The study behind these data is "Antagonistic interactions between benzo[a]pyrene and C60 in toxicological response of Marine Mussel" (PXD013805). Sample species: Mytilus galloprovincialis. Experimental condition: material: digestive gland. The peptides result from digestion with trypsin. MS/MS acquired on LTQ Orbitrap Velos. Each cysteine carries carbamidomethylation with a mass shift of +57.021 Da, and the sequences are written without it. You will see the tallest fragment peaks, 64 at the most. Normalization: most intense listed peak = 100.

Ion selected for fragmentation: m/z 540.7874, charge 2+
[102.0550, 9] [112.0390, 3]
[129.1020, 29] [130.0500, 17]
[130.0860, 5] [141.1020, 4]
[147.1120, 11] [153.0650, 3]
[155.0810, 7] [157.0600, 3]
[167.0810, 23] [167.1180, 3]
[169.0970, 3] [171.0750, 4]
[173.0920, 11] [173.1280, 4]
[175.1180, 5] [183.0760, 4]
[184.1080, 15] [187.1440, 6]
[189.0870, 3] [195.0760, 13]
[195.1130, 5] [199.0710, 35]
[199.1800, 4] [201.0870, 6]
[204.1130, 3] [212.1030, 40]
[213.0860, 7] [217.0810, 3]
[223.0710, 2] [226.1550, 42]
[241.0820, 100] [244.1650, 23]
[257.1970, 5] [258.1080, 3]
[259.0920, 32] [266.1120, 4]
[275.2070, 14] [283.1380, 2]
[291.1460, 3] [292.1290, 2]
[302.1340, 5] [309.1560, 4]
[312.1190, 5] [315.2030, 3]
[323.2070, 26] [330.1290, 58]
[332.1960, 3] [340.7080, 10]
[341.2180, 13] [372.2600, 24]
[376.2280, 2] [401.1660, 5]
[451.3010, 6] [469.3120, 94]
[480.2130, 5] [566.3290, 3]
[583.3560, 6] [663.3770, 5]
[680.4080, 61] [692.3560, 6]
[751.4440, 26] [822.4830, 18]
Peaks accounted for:
241.0820: b_2-H2O
469.3120: y_4
680.4080: y_6
330.1290: b_3
226.1550: PK internal
212.1030: PN internal
259.0920: b_2
129.1020: y_1-H2O
751.4440: y_7
323.2070: PPK internal
372.2600: y_3
822.4830: y_8
130.0500: b_1
184.1080: PN-CO internal
275.2070: y_2
147.1120: y_1
173.0920: EA-CO internal
340.7080: y_6²⁺
102.0550: a_1
583.3560: y_5
201.0870: EA internal
451.3010: y_4-H2O
401.1660: b_4
195.1130: PP internal
257.1970: y_2-H2O
312.1190: b_3-H2O
302.1340: a_3
663.3770: y_6-NH3
130.0860: y_1-NH3
480.2130: b_5-H2O
183.0760: EA-H2O internal
309.1560: PNP internal
141.1020: AP-CO internal
169.0970: AP internal
566.3290: y_5-NH3
167.1180: PP-CO internal
332.1960: y_6-NH3²⁺
376.2280: y_7²⁺
283.1380: APN internal
Possible sequences:
- [Acetyl]-SEAAPNPPKK (99%)
PTMs: acetylation on the N-terminus
Elemental formula: C47H77N13O16
Monoisotopic mass: 1079.5611 Da
Precursor error: -0.8 ppm
Intensity explained: 80%
Cleavages seen: 9 of 9
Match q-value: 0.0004
Precursor neutral mass: 1079.560 Da
Residues whose order the peaks leave open: none